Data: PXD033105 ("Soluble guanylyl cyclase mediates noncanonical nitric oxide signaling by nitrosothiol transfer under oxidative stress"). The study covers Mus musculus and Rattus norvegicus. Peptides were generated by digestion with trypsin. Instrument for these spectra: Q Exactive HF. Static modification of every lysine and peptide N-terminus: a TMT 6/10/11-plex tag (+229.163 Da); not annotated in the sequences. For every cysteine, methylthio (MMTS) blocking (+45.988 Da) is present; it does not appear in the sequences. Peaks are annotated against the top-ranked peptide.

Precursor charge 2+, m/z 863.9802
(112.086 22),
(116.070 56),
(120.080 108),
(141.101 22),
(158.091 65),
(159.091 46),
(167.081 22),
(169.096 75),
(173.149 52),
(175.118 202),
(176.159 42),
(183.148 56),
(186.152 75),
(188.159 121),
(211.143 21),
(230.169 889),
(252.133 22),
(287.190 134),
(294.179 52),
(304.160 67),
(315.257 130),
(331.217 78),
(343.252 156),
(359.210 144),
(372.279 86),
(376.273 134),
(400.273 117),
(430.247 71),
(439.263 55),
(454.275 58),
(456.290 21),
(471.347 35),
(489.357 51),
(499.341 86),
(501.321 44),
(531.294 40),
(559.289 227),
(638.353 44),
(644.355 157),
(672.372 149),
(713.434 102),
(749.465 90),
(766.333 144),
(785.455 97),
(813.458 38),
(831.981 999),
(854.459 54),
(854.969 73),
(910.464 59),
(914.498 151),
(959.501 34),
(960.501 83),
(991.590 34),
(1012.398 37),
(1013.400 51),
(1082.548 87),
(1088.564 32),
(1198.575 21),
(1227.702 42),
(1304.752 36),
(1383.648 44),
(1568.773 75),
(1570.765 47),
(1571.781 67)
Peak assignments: imm R-NH3 = 112.09, y1-NH3 = 158.09, y1 = 175.12, intact tag = 230.17, a1 = 331.22, b1 = 359.21, b2 = 430.25, y4-NH3 = 439.26, y4 = 456.29, a3 = 531.29, b3 = 559.29, b4 = 672.37, y7-CH4SO = 749.47, b5 = 785.46, y7 = 813.46, parent-CH4SO²⁺ = 831.98, parent-H2O²⁺ = 854.97, b6 = 914.50, y9-CH4SO = 991.59, y12-CH4SO = 1304.75
Sequence: EAELLEPLM[Oxidation]PAIR
Probability correct: 99%
Other possibilities: none
PTMs: oxidation on M9 | Mass error: -4.6 ppm | Intensity explained: 53% | Bonds covered: 8 of 12 | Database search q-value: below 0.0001 | Observed mass: 1725.946 Da | Order not shown by the fragments: P7-M9, P10-I12